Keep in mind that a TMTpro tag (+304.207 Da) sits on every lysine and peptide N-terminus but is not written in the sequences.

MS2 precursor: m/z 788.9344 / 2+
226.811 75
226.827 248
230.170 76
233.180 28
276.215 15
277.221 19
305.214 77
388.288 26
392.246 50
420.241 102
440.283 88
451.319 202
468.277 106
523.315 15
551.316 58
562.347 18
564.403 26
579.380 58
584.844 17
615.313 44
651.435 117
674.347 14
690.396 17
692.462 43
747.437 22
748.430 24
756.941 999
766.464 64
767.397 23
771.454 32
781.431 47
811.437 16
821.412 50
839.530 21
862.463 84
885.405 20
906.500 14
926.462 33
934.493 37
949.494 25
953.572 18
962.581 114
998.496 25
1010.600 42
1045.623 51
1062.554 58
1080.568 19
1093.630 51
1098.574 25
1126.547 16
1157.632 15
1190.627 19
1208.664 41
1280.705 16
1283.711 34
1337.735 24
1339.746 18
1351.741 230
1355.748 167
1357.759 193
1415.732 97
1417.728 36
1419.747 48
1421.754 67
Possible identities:
1) DM[Oxidation]GGGFLQK (90%)
Modified residues: oxidation on M2; Chemical formula: C57[13C]14H115N13[15N]4O20S; Calculated monoisotopic mass: 1575.8576 Da; Error: -2.1 ppm; Share of listed intensity explained: 43%; Backbone bonds with an ion: 7 of 8; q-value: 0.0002
What each peak is:
226.811 75 n/a
226.827 248 n/a
230.170 76 n/a
233.180 28 n/a
276.215 15 n/a
277.221 19 n/a
305.214 77 whole tag
388.288 26 n/a
392.246 50 a1
420.241 102 b1
440.283 88 n/a
451.319 202 y1
468.277 106 n/a
523.315 15 n/a
551.316 58 n/a
562.347 18 y2-NH3
564.403 26 n/a
579.380 58 y2
584.844 17 n/a
615.313 44 n/a
651.435 117 n/a
674.347 14 b5-CH4SO
690.396 17 n/a
692.462 43 y3
747.437 22 n/a
748.430 24 n/a
756.941 999 precursor-CH4SO²⁺
766.464 64 n/a
767.397 23 n/a
771.454 32 n/a
781.431 47 n/a
811.437 16 n/a
821.412 50 b6-CH4SO
839.530 21 y4
862.463 84 n/a
885.405 20 b6
906.500 14 n/a
926.462 33 n/a
934.493 37 b7-CH4SO
949.494 25 n/a
953.572 18 y6
962.581 114 n/a
998.496 25 b7
1010.600 42 y7
1045.623 51 n/a
1062.554 58 b8-CH4SO
1080.568 19 n/a
1093.630 51 y8-CH4SO
1098.574 25 n/a
1126.547 16 b8
1157.632 15 y8
1190.627 19 n/a
1208.664 41 n/a
1280.705 16 n/a
1283.711 34 n/a
1337.735 24 n/a
1339.746 18 n/a
1351.741 230 n/a
1355.748 167 n/a
1357.759 193 n/a
1415.732 97 n/a
1417.728 36 n/a
1419.747 48 n/a
1421.754 67 n/a

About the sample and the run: Proteins were proteolysed with trypsin. Analysis was carried out on Orbitrap Fusion Lumos.